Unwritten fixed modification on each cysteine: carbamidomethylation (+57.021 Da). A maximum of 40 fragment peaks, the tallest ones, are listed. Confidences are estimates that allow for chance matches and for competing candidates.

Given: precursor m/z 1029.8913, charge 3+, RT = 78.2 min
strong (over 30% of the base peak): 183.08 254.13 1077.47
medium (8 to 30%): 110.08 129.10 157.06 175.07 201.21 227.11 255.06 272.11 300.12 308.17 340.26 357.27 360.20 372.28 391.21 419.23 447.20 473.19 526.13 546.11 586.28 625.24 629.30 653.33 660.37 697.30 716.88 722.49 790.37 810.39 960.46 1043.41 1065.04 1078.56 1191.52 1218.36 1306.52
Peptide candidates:
  FKDYVHGIPVYLIVHDNPGLLGSGAHLR - 0.90
Molecular formula: C144H219N39O37
Error: +2.2 ppm
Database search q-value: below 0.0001
Neutral mass: 3086.652 Da
Assignments: 110.08: imm. H; 157.06: y1-H2O; 175.07: y1; 391.21: b3; 625.24: a5; 653.33: b5; 660.37: b11^2+; 697.30: y7; 716.88: b12^2+; 722.49: y14^2+; 790.37: b6; 810.39: y8; 960.46: b8; 1065.04: y20^2+; 1077.47: y11; 1078.56: y11 iso1; 1191.52: y12; 1218.36: y23^2+; 1306.52: y13

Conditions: Species: Salmonella phage SPN3US. Proteolytic enzyme: trypsin. These spectra were measured on Orbitrap Fusion Lumos. Fragments were measured at unit resolution, so match them within 0.5 m/z.